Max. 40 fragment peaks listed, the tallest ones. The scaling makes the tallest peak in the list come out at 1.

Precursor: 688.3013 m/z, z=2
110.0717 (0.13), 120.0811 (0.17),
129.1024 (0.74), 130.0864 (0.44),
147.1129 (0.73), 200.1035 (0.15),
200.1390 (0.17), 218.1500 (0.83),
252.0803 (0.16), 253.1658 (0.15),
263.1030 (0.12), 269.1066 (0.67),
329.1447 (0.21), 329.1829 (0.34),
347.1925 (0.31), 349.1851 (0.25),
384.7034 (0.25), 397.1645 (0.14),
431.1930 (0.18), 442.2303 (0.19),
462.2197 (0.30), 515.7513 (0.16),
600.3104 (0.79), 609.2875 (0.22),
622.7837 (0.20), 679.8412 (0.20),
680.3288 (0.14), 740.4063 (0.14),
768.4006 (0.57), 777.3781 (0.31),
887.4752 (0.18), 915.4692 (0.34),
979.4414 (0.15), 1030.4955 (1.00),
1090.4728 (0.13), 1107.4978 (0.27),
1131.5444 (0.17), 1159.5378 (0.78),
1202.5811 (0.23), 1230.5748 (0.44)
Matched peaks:
immonium H	110.0717
y1-H2O	129.1024
y1-NH3	130.0864
y1	147.1129
b2	269.1066
b3	397.1645
y10++	622.7837
y8	979.4414
y9-NH3	1090.4728
y9	1107.4978
Rank 1: MHQTDIENMEK
Assignment confidence: very likely, 90%
Mods: none
Chemical formula: C55H90N16O21S2
Matched intensity: 27%
Backbone bonds with an ion: 4 of 10
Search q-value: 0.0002
Order not shown by the fragments: T4-E10
Looks chimeric with: LRDTNPAFDEAK, 2+, precursor 688.84. Ions: y2 218.1500, y3 347.1925, y4 462.2197, b5 600.3104, y5 609.2875, y6 680.3288, b7 768.4006, y7 777.3781, b8 915.4692, b9 1030.4955, b10 1159.5378, b11 1230.5748

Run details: Sample species: Segatella baroniae B14. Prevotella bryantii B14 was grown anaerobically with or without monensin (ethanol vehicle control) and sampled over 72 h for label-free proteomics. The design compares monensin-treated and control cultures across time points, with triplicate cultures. Sample details: strain: B14; material: cells; medium: M2-B. Protease used: trypsin. Instrument used: Q Exactive HF. Fragmentation used: HCD.